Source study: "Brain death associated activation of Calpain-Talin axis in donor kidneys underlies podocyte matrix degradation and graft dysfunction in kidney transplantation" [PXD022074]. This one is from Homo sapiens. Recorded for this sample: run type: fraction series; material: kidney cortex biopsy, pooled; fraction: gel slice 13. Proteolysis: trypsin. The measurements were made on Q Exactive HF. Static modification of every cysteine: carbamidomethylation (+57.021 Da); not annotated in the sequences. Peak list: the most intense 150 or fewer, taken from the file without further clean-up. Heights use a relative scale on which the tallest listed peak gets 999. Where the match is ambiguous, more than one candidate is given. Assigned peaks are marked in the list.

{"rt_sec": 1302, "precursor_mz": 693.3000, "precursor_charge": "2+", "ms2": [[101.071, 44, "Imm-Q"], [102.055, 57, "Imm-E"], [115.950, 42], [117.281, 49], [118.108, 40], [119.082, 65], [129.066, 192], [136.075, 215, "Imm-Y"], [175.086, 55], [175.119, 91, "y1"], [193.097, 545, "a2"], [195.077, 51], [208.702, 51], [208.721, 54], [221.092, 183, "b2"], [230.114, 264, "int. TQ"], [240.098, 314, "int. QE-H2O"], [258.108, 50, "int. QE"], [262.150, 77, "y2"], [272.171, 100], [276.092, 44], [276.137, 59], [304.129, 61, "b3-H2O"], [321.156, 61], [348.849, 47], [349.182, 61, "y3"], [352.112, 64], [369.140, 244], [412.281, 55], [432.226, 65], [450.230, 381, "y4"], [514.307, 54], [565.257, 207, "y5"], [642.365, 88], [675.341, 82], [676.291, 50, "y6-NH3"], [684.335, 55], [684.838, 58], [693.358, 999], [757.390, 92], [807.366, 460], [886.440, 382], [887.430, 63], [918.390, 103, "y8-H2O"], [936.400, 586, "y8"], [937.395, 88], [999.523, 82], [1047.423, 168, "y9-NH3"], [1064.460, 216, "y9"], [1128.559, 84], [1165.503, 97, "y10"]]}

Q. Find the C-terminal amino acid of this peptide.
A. Arginine, R.

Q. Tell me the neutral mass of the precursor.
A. The m/z less the proton mass (1.00728), all multiplied by 2, is 1384.585 Da.

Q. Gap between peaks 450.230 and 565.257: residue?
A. The spacing comes out at 115.027. That corresponds to aspartate (D), residue mass 115.027.

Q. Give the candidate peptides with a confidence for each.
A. GYTQENQDTSSR, probability 0.99

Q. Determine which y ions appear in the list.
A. y1, y2, y3, y4, y5, y8, y9 and y10.

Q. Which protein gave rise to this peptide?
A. E3 ubiquitin-protein ligase TRIM38 (TRIM38, O00635), residues 317 to 328.